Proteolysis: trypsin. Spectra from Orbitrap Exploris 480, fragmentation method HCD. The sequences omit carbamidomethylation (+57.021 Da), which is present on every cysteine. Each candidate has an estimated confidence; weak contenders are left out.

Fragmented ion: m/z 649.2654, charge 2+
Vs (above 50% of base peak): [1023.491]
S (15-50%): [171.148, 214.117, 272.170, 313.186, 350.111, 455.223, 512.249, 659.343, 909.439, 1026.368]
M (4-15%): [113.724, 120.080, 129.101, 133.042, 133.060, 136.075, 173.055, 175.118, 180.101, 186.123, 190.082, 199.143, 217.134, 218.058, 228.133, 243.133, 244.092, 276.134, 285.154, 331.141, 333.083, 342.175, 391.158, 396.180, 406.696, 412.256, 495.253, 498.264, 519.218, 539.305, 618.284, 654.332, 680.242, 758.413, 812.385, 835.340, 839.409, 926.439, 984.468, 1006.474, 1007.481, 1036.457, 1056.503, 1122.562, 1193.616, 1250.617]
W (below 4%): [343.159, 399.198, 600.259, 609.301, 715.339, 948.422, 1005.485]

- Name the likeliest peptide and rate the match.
  FQDQVCGLCGN (confidence 0.99)

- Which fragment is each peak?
  350.111 y3
133.042 imm(C(cam))
133.060 y1
173.055 y2-NH3
190.082 y2
120.080 imm(F)
680.242 y6
618.284 b5
276.134 b2
519.218 b4
835.340 b7
333.083 y3-NH3
391.158 b3
948.422 b8

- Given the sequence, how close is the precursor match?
  m/z calculated: 649.2686. Resulting error: -5.0 ppm.

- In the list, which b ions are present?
  b2, b3, b4, b5, b7 and b8.

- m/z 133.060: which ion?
  The ion at m/z 133.060 is y1, corresponding to the last residue (N), charge 1+.